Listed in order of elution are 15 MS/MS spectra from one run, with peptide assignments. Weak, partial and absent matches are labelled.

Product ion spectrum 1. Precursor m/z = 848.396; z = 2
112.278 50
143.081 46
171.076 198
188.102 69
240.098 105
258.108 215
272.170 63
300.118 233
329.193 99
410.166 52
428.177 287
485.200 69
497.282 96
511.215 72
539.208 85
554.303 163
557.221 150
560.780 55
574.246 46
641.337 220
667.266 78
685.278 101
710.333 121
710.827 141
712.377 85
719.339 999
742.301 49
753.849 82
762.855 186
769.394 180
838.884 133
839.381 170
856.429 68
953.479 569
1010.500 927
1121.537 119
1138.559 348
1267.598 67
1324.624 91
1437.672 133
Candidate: unassigned

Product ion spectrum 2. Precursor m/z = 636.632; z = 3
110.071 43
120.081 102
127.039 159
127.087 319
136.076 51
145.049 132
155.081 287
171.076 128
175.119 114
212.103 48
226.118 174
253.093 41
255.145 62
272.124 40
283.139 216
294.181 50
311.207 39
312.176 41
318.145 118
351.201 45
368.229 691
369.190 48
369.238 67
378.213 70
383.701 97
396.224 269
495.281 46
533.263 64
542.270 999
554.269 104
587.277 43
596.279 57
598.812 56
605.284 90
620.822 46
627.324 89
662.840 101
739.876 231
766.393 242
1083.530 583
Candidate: GC(+57.02)AFC(+57.02)GGLGHRITDC(+57.02)PK isolated at M+2
Reliability: 0.25
Not ruled out: other [0.75]
Peaks accounted for:
110.071,immonium H
120.081,immonium F
533.263,y9-H2O++
542.270,y9++
598.812,y10++
627.324,y11++
1083.530,y9

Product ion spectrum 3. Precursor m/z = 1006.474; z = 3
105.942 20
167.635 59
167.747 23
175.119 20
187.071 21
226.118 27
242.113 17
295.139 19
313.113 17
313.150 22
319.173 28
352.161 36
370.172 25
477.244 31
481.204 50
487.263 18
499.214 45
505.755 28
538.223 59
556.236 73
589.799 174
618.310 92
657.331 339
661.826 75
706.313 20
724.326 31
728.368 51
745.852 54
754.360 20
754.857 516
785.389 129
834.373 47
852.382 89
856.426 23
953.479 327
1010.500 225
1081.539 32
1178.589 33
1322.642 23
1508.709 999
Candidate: unassigned

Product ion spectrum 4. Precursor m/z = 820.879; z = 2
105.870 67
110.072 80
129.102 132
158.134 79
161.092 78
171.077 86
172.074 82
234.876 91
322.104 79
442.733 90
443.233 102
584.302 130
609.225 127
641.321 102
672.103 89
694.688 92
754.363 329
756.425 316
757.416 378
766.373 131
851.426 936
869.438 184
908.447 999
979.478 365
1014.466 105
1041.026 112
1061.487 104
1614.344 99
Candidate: NGC(+57.02)LDVEKDC(+57.02)SITK isolated at M+2
Reliability: 0.60
Not ruled out: other [0.40]
Peaks accounted for:
129.102,y1-H2O
172.074,b2
851.426,y7

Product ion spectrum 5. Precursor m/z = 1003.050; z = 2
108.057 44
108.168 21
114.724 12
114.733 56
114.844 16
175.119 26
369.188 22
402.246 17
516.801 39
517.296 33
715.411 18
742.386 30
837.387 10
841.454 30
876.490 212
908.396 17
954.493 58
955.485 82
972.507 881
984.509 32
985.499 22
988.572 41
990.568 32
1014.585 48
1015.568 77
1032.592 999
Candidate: AGPFLTPSPLHAVAMRSPR
Reliability: 0.35
Not ruled out: other [0.65]
Peaks accounted for:
175.119,y1

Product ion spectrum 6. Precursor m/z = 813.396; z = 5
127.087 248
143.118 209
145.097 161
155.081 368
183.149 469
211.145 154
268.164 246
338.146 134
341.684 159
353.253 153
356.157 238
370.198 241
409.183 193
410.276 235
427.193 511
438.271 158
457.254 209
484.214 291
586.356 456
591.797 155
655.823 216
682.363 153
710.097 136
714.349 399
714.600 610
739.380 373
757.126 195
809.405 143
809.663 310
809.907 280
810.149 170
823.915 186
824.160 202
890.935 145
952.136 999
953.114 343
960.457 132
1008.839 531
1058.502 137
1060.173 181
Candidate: no confident match

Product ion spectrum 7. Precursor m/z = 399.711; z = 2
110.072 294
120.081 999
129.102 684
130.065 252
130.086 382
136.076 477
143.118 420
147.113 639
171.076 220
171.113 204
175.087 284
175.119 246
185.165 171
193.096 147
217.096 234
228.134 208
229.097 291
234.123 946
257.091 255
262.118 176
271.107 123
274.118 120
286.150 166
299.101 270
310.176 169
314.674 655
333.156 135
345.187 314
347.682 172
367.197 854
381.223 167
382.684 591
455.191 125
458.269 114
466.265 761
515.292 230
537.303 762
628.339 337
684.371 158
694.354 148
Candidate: NFAVGYK
Reliability: 0.99
Peaks accounted for:
120.081,immonium F
129.102,y1-H2O
130.086,y1-NH3
136.076,immonium Y
143.118,internal-AV-CO
147.113,y1
171.113,internal-AV
228.134,internal-AVG
234.123,a2
262.118,b2
310.176,y2
333.156,b3
367.197,y3
466.265,y4
537.303,y5
684.371,y6

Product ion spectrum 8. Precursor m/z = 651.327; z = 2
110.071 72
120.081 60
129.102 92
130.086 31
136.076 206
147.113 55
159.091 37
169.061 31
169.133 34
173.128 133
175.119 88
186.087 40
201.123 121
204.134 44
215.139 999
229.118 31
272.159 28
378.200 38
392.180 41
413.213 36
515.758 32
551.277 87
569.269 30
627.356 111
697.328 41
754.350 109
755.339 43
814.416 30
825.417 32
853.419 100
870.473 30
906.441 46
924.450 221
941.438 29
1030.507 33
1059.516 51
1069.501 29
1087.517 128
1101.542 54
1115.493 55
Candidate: LSGSHSQGVAYPV
Reliability: 0.99
Peaks accounted for:
110.071,immonium H
136.076,immonium Y
173.128,a2
186.087,internal-QG
201.123,b2
215.139,y2
378.200,y3
551.277,y11++
569.269,b6
697.328,b7
754.350,b8
853.419,b9
906.441,b10-H2O
924.450,b10
1069.501,b11-H2O
1087.517,b11
1101.542,y11

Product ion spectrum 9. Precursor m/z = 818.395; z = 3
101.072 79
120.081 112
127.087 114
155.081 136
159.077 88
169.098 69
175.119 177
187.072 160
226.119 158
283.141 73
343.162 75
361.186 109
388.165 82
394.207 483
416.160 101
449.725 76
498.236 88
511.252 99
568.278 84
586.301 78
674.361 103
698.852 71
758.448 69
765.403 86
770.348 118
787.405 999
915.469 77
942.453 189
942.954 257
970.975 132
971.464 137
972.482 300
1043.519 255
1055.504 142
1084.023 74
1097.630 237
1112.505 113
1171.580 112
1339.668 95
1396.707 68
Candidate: GEVGAPGSKGEAGPTGPM(+15.99)GAMGPLGPR isolated at M+2
Reliability: 0.20
Not ruled out: GEVGAPGSKGEAGPTGPMGAM(+15.99)GPLGPR isolated at M+2 [0.20]; GEVGAPGSKGEAGPTGP(+15.99)MGAMGPLGPR isolated at M+2 [0.05]; GEVGAPGSKGEAGP(+15.99)TGPMGAMGPLGPR isolated at M+2 [0.05]; other [0.50]
Same sequence; the site is what is uncertain.
Peaks accounted for (top candidate):
159.077,a2
175.119,y1
187.072,b2
343.162,b4
511.252,b6
568.278,b7
942.453,y20++
942.954,y20++ 13C
970.975,y21++

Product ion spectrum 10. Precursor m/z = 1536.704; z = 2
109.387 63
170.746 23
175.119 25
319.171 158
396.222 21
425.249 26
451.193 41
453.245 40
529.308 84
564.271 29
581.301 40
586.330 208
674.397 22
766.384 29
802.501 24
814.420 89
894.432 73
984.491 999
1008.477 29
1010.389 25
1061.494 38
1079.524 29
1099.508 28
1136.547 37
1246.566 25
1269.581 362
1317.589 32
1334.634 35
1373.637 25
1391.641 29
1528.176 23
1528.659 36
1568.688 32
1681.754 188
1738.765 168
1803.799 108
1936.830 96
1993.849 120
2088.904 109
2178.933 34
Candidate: GPQGLQGQQGGAGPTGP(+15.99)P(+15.99)GEP(+15.99)GDP(+15.99)GPMGPIGSR
Reliability: 0.75
Not ruled out: other [0.25]
Peaks accounted for:
175.119,y1
319.171,y3
396.222,internal-PQGL
425.249,a5
453.245,b5
529.308,y5
564.271,b6-NH3
581.301,b6
586.330,y6
766.384,b8
814.420,y8
894.432,b9
984.491,y10
1008.477,b11
1061.494,y23++
1079.524,b12
1099.508,y11
1136.547,b13
1246.566,y27++
1269.581,y13
1334.634,b15
1373.637,b16-H2O
1391.641,b16
1528.176,precursor-NH3++
1568.688,y16
1681.754,y17
1738.765,y18
1803.799,b20
2088.904,b23
2178.933,y24

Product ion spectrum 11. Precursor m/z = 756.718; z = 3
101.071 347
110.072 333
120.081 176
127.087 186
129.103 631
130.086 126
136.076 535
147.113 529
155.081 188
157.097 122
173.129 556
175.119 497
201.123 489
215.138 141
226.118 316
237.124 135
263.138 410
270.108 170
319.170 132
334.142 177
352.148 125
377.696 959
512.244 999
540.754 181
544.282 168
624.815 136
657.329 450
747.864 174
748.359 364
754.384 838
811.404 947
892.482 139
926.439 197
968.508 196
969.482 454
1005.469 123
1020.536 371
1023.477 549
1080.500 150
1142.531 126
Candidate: not identified

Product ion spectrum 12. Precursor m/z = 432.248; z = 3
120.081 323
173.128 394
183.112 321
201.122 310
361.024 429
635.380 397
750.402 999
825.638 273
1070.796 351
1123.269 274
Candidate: SLKVNC(+57.02)KVTSR isolated at M+3
Reliability: 0.30
Not ruled out: other [0.70]
Peaks accounted for:
173.128,a2
183.112,b2-H2O
201.122,b2
750.402,y6

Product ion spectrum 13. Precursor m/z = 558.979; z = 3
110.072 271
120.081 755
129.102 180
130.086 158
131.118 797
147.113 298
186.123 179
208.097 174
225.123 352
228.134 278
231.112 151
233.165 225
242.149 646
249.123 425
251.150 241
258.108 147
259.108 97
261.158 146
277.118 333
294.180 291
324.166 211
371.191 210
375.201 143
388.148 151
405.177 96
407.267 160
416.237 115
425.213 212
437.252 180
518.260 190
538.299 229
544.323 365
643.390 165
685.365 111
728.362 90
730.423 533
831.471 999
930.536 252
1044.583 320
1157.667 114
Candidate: LQEFLNVTSVHLFK
Reliability: 0.99
Peaks accounted for:
110.072,immonium H
120.081,immonium F
129.102,y1-H2O
130.086,y1-NH3
147.113,y1
225.123,b2-NH3
228.134,internal-LN
233.165,internal-FL-CO
242.149,b2
249.123,internal-EF-CO
251.150,internal-HL
258.108,internal-QE
259.108,internal-EF-H2O
261.158,internal-FL
277.118,internal-EF
294.180,y2
324.166,internal-SVH
371.191,b3
375.201,internal-FLN
405.177,internal-QEF
407.267,y3
416.237,y7++
425.213,internal-TSVH
437.252,internal-SVHL
518.260,b4
544.323,y4
643.390,y5
728.362,b6-NH3
730.423,y6
831.471,y7
930.536,y8
1044.583,y9
1157.667,y10

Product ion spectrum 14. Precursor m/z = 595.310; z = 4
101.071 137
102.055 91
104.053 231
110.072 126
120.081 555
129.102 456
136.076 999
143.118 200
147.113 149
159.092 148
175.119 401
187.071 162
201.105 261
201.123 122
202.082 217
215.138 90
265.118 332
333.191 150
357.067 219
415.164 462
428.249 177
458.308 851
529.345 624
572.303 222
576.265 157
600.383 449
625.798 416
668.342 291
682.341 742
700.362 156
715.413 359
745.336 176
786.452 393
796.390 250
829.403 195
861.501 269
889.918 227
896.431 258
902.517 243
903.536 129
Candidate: KEGDSLDYKDVIPMADAAGIIR isolated at M+1
Reliability: 0.90
Peaks accounted for:
102.055,immonium E
104.053,immonium M
136.076,immonium Y
175.119,y1
187.071,internal-EG
201.123,internal-SL
415.164,internal-PMAD
458.308,y4
529.345,y5
576.265,b10++
600.383,y6
625.798,b11++
682.341,b12++
715.413,y7
745.336,b7
786.452,y8
796.390,b14++

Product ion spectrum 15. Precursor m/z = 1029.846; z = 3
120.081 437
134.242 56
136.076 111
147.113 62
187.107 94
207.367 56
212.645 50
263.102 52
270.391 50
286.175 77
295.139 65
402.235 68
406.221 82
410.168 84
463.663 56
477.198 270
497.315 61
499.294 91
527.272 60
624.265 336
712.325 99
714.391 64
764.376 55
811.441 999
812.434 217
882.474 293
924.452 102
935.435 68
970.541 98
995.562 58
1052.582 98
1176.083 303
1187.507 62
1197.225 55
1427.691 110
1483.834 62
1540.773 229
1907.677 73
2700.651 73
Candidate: DVFDFIPGSDQLNVISC(+57.02)QGLAPSQGRPGL
Reliability: 0.90
Peaks accounted for:
120.081,immonium F
187.107,a2
263.102,internal-FD
286.175,y3
406.221,y8++
410.168,internal-FDF
477.198,b4
499.294,y5
624.265,b5
714.391,y7
811.441,y8
882.474,y9
995.562,y10
1052.582,y11
1176.083,y23++
1427.691,y14
1540.773,y15

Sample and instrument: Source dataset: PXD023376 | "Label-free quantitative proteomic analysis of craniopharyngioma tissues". Sample: Homo sapiens. Label-free proteomic comparison of the two craniopharyngioma subtypes, adamantinomatous (ACP) and papillary (PCP), using frozen tumor tissue. Six ACP and six PCP tumors were each analysed by single-run LC-MS/MS to find subtype-associated protein changes. Sample conditions: material: tumor tissue; clinical group: papillary craniopharyngioma. Digestion of the proteins employed trypsin. Fragmentation was carried out by HCD, with Q Exactive Plus as the instrument.